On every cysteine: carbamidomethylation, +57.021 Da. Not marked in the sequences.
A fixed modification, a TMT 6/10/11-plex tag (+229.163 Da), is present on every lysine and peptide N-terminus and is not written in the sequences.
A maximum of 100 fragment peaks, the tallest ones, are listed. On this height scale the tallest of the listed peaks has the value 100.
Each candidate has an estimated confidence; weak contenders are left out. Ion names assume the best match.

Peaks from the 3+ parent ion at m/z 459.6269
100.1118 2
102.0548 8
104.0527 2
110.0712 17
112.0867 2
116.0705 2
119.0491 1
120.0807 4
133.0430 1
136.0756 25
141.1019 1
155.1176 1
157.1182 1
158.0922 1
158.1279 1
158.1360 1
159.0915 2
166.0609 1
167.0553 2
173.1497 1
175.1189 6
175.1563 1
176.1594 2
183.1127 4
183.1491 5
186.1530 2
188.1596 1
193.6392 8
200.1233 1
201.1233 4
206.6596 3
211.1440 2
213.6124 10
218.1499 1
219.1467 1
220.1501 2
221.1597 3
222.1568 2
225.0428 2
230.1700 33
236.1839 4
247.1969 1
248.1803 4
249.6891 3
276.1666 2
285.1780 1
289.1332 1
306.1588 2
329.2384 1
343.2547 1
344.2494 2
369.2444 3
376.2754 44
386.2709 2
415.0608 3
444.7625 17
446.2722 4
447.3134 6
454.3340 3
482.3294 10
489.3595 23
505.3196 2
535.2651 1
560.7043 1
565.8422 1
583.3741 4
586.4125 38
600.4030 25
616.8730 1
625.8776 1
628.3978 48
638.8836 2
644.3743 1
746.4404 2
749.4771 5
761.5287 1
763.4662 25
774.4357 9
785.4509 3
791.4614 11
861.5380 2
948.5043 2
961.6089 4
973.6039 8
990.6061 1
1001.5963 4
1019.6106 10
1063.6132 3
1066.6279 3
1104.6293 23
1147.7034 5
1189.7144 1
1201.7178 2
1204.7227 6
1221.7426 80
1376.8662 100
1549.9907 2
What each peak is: 376.2754 (y1 +K); 489.3595 (y2 +L); 586.4125 (y3 +P); 749.4771 (y4 +Y); 386.2709 (b1 +R); 193.6392 (b1²⁺); 628.3978 (b3 +IE); 791.4614 (b4 +Y); 444.7625 (b5²⁺ +P); 1001.5963 (b6 +L); 482.3294 (b2-NH3); 774.4357 (b4-NH3); 600.4030 (a3); 763.4662 (a4); 973.6039 (a6); 1376.8662 (precursor); 102.0548 (immonium E); 112.0867 (immonium R-NH3); 136.0756 (immonium Y); 230.1700 (intact tag)
Leading candidate: RIEYPLK [firm]
Mods: only the fixed ones
Molecular formula: C59[13C]8H111N13[15N]2O15
Calculated mass: 1375.8593 Da
Explained intensity: 60%
Bond coverage: 5 of 6
Protein match: Hypoxia-inducible factor 1-alpha inhibitor (HIF1AN, Q9NWT6)
Protein positions: 305-311
Taxon: Homo sapiens
Observed mass: 1375.859 Da
Order not shown by the fragments: I2-E3

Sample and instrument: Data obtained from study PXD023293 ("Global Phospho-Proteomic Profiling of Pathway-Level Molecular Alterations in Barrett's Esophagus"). Derived from Homo sapiens. Recorded for this sample: material: esophageal biopsy; multiplexed: Barrett's esophagus, paired adjacent normal and non-Barrett's control biopsies. Proteolysis was carried out with trypsin. The instrument used was Q Exactive HF-X. The software merged each recognised isotope cluster into one peak at charge 1.